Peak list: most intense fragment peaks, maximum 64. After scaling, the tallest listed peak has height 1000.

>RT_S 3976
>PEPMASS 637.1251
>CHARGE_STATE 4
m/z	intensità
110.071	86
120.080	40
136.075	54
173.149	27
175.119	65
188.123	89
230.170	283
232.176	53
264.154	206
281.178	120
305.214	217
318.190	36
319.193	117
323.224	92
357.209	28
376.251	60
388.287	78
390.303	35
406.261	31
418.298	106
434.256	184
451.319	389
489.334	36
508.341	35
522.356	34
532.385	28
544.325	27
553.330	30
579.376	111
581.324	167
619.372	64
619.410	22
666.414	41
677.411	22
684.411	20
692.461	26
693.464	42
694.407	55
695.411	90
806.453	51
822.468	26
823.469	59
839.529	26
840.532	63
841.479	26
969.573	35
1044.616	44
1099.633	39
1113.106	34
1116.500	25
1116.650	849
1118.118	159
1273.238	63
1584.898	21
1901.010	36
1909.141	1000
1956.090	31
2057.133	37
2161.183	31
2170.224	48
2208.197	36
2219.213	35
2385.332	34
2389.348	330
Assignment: [+304.2071]-ALTSELANARDESK[+304.2071]K[+304.2071]
Est. probability: 0.90
Other possibilities: none in contention
Modified residues: a TMTpro tag on the N-terminus, a TMTpro tag on K14 and a TMTpro tag on K15; Chemical formula: C91[13C]21H192N24[15N]6O35; Theoretical neutral mass: 2544.4693 Da; Backbone bonds with an ion: 6 of 14; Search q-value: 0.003; Protein: Moesin (Msn, P26041); Residues: 524-538
Interpreted peaks: 305.214 (whole tag); 376.251 (b1); 451.319 (y1); 489.334 (b2); 677.411 (b4); 806.453 (b5); 1273.238 (p^2); 1956.090 (y12); 2057.133 (y13); 2170.224 (y14)

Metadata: The sample was taken from Mus musculus. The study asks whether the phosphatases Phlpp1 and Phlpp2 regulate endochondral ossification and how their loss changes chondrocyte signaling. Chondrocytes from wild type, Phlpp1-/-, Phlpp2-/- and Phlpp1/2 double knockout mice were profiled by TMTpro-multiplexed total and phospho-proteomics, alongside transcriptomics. Proteins were digested with trypsin. The measurements were made on Orbitrap Fusion Lumos.